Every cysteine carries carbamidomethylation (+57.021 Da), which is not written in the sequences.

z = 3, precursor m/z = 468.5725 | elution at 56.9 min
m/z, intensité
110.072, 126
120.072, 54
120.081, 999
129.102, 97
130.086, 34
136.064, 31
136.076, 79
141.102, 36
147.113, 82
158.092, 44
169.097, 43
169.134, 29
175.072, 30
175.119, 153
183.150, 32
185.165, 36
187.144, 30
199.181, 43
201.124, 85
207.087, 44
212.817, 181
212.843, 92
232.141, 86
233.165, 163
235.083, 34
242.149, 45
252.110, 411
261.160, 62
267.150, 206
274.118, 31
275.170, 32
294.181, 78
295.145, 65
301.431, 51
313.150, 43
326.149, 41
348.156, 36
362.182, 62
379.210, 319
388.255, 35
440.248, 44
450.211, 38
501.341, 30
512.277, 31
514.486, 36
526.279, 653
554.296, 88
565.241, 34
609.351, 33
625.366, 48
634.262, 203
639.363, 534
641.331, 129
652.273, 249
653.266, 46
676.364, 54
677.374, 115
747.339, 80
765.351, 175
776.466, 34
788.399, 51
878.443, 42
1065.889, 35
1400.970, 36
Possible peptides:
* HNPTN[Deamidated]SILFFGR, 99%
PTMs: deamidation on N5; Monoisotopic mass: 1402.6993 Da; Share of listed intensity explained: 70%; Backbone bonds with an ion: 9 of 11; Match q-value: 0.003; From protein: Leukocyte elastase inhibitor isoform X1 (serpinb1, A0AC58I2K6); Location: 364-375; Organism: Danio rerio; Order not shown by the fragments: H1-N2, P3-T4
Peak labels:
immonium H 110.07
immonium F 120.08
y1-17 158.09
y1 175.12
internal SI 201.12
y2 232.14
internal LF-28 233.17
b2-17 235.08
b2 252.11
internal LF 261.16
internal FF-28 267.15
b5-18^2 274.12
internal FF 295.15
internal NPT 313.15
y3-17 362.18
y3 379.21
b4 450.21
y4 526.28
b5 565.24
b6-18 634.26
y5 639.36
b6 652.27
b7-18 747.34
b7 765.35
b8 878.44

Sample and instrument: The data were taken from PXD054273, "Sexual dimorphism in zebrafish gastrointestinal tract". Sample organism: Danio rerio. Recorded for this sample: material: gastrointestinal tract. The enzyme used for digestion was trypsin. Fragment spectra were generated by HCD and measured on Q Exactive HF.